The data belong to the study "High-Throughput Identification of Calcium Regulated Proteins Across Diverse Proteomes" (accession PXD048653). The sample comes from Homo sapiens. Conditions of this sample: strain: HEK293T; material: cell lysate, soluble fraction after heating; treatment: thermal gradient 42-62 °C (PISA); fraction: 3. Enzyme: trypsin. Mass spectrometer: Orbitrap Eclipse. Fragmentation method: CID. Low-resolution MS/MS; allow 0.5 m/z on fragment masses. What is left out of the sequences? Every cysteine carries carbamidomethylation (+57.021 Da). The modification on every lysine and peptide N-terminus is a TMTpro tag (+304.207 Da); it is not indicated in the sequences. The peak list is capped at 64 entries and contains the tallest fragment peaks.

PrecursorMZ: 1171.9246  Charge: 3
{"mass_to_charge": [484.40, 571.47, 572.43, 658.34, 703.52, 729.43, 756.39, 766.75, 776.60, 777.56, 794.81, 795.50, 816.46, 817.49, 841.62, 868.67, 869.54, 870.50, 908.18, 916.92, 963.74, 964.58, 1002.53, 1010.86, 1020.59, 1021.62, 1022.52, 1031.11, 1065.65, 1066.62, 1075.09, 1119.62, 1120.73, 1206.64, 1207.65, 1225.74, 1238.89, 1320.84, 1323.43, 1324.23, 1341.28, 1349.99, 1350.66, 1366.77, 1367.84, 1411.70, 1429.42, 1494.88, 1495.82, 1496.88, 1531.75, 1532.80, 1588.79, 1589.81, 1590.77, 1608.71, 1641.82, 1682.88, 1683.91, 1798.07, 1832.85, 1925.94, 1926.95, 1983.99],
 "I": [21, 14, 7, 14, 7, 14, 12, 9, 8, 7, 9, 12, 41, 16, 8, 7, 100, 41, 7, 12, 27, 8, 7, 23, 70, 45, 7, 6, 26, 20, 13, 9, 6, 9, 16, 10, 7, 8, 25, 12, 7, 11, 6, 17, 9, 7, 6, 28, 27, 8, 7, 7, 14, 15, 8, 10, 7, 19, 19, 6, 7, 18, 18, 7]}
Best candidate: SYSNIPVTSLQGMNEGPNNSVGFSASSPVLR
Certainty: 0.99
Formula: C145[13C]7H242N40[15N]2O51S
Calculated monoisotopic mass: 3512.7530 Da
Backbone bonds with an ion: 18 of 30
Taxon: Homo sapiens
Observed mass: 3512.752 Da
Residues whose order the peaks leave open: S1-N4, P6-V7, T8-L10, N14-E15, P17-N18, G22-F23, P28-R31
Interpreted peaks: y4 484.40 | y5 571.47 | y5 M+1 572.43 | y6 658.34 | y7 729.43 | b4 756.39 | y15++ 766.75 | b12++ 776.60 | y16++ 794.81 | y8 816.46 | y8 M+1 817.49 | b5 869.54 | b5 M+1 870.50 | y18++ 916.92 | b15++ 963.74 | y10-H2O 1002.53 | y20++ 1010.86 | y10 1020.59 | y10 M+1 1021.62 | b7 1065.65 | b7 M+1 1066.62 | y11 1119.62 | y11 M+1 1120.73 | y12 1206.64 | y13 1320.84 | y26++ 1323.43 | b23++ 1349.99 | b10 1366.77 | b10 M+1 1367.84 | b11 1494.88 | b11 M+1 1495.82 | y15 1531.75 | y15 M+1 1532.80 | y16 1588.79 | y16 M+1 1589.81 | b13 1682.88 | b13 M+1 1683.91 | b15 1925.94 | b15 M+1 1926.95